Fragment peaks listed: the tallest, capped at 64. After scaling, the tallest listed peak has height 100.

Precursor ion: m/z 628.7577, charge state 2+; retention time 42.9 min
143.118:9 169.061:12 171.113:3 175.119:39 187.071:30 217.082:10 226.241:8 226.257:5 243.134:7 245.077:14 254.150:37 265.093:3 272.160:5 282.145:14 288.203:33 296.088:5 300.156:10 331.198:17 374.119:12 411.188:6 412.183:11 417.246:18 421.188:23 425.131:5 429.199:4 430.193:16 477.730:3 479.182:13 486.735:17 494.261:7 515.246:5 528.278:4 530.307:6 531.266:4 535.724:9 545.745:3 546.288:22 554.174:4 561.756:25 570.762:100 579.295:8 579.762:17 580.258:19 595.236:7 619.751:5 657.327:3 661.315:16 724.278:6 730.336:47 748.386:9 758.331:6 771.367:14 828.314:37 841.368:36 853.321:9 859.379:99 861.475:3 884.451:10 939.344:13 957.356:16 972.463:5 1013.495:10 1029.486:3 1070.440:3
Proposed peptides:
1) EGIES(ph)DEEIR	0.99
Monoisotopic mass: 1255.4969 Da
Error: +3.1 ppm
Explained intensity: 59%
Bond coverage: 8 of 9
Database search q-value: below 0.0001
Residues whose order the peaks leave open: E1-G2
Peak identities: 175.119 -> y1+, 288.203 -> y2+, 417.246 -> y3+, 546.288 -> y4+, 661.315 -> y5+, 828.314 -> y6+, 957.356 -> y7+, 479.182 -> y7++, 1070.440 -> y8+, 535.724 -> y8++, 187.071 -> b2+, 300.156 -> b3+, 429.199 -> b4+, 528.278 -> y4-H2O+, 730.336 -> y6-H3PO4+, 859.379 -> y7-H3PO4+, 939.344 -> y7-H2O+, 430.193 -> y7-H3PO4++, 972.463 -> y8-H3PO4+, 486.735 -> y8-H3PO4++, 1029.486 -> y9-H3PO4+, 515.246 -> y9-H3PO4++, 169.061 -> b2-H2O+, 282.145 -> b3-H2O+, 411.188 -> b4-H2O+, 272.160 -> a3+, 579.762 -> precursor-H3PO4++, 619.751 -> precursor-H2O++, 143.118 -> int GI-CO, 171.113 -> int GI, 217.082 -> int DE-CO, 243.134 -> int IE, 245.077 -> int DE, 374.119 -> int DEE

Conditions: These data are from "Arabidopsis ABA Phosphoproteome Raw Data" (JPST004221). Material from Arabidopsis thaliana was analysed. Recorded for this sample: strain: Col-0; genotype: wild type; material: shoot; treatment: abscisic acid (ABA); dose: 50 µM; time: 90 min; extract: phosphopeptide enrichment (HAMMOC). Digestion: trypsin. The instrument was Q Exactive, and the fragmentation method was HCD.